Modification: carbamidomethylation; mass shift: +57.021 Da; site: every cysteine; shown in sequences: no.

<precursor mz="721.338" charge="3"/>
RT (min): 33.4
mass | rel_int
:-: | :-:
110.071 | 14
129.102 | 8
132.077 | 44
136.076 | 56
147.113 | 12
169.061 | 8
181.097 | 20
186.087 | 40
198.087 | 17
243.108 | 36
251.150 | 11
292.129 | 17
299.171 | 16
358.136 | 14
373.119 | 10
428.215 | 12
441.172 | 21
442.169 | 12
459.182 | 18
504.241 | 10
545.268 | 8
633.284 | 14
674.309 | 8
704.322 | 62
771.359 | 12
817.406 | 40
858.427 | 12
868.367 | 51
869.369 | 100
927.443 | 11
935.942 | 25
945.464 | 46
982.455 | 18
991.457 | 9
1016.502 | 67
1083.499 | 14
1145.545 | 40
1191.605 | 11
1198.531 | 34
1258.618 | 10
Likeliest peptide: YQETVHWMTQALEHSSSK 90%
PTMs: none
Molecular formula: C94H140N26O31S
Calculated monoisotopic mass: 2160.9899 Da
Matched intensity: 18%
Neutral mass: 2160.992 Da
Labelled peaks: 136.08 Y immonium, 935.94 y16^2+, 292.13 b2, 110.07 H immonium, 147.11 y1, 771.36 y13^2+, 858.43 y8, 991.46 y17-NH3^2+, 545.27 y5, 674.31 y6, 129.10 y1-H2O

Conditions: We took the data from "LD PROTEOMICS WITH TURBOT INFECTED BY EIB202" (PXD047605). The sample under study is from Scophthalmus maximus. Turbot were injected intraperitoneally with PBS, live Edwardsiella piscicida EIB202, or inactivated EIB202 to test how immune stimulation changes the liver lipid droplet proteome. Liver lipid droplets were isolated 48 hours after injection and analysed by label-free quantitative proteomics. Sample details: material: liver lipid droplets; time: 48 hours post-injection; treatment: PBS injection (control). The proteins were cleaved with trypsin. Acquired on Q Exactive HF with HCD.